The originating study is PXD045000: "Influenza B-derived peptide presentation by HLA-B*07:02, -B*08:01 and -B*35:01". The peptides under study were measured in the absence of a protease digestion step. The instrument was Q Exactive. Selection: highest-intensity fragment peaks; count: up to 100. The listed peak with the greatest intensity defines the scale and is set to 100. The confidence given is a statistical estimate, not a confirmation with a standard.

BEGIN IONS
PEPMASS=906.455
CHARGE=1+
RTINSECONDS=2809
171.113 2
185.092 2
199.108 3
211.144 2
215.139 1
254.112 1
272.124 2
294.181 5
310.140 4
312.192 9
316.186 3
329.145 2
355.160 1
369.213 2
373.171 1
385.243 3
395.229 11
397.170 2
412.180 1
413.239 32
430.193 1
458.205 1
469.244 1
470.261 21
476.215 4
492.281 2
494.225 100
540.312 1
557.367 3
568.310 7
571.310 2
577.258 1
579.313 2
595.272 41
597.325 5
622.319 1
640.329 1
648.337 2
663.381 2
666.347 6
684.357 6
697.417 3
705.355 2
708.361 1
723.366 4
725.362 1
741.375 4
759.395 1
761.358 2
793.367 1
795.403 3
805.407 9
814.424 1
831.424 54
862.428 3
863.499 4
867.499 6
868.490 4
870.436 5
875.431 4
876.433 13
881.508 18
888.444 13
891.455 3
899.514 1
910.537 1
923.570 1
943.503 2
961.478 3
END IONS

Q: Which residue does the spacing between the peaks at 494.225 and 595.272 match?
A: Taking the difference yields 101.047, in agreement with threonine (T), residue mass 101.048.

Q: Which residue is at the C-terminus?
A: F, phenylalanine.

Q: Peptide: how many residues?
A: A total of 9 residues.

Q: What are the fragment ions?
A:
310.140: y3 +SGF
397.170: y4 +S
494.225: y5 +P
595.272: y6 +T
708.361: y7 +I
805.407: y8 +P
199.108: b2 +TP
312.192: b3 +I
413.239: b4 +T
597.325: b6 +PS
684.357: b7 +S
741.375: b8 +G
476.215: y5-H2O
577.258: y6-H2O
395.229: b4-H2O
492.281: b5-H2O
579.313: b6-H2O
666.347: b7-H2O
723.366: b8-H2O
171.113: a2
385.243: a4
888.444: precursor-H2O
185.092: PS internal
211.144: PI internal
215.139: IT internal
254.112: PSS-H2O internal
272.124: PSS internal
329.145: PSSG internal
373.171: TPSS internal

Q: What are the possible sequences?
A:
1) TPITPSSGF [99%]

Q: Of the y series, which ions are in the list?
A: y3, y4, y5, y6, y7 and y8.

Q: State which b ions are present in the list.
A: b2, b3, b4, b6, b7 and b8.

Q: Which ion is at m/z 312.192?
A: m/z 312.192 = b3; the first 3 residues (TPI), charge 1+.